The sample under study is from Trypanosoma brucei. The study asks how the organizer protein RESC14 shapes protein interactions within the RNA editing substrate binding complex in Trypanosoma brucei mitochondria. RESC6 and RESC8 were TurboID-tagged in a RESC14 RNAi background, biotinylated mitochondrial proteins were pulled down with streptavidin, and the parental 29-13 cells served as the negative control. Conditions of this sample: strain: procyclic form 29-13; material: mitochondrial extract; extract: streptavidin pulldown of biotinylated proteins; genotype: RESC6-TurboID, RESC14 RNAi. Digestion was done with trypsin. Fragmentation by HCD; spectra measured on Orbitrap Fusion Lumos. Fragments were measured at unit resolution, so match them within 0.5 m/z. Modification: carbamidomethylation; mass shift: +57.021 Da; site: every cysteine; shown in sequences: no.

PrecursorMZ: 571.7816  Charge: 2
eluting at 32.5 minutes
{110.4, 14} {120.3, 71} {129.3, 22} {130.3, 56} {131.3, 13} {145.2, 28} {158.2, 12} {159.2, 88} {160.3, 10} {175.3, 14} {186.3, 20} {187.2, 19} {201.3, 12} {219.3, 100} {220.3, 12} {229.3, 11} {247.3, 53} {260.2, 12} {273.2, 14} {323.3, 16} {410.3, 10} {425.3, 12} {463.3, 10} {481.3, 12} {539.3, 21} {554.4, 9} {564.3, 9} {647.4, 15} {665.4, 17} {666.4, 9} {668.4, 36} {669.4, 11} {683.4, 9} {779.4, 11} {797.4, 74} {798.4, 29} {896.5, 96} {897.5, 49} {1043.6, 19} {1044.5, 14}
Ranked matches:
1. VFVEENYSR (0.99)
Explained intensity: 59% | Bond coverage: 7 of 8 | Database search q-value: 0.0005 | From protein: Uncharacterized protein (Tb10.389.1160, Q388Z1) | Position in protein: 618-626 | Order taken from the database: Y7-S8
Explained peaks:
* 120.3 = immonium F
* 158.2 = y1-NH3
* 175.3 = y1
* 219.3 = a2
* 229.3 = b2-H2O
* 247.3 = b2
* 425.3 = y3
* 539.3 = y4
* 668.4 = y5
* 669.4 = y5 M+1
* 779.4 = y6-H2O
* 797.4 = y6
* 798.4 = y6 M+1
* 896.5 = y7
* 897.5 = y7 M+1
* 1043.6 = y8
* 1044.5 = y8 M+1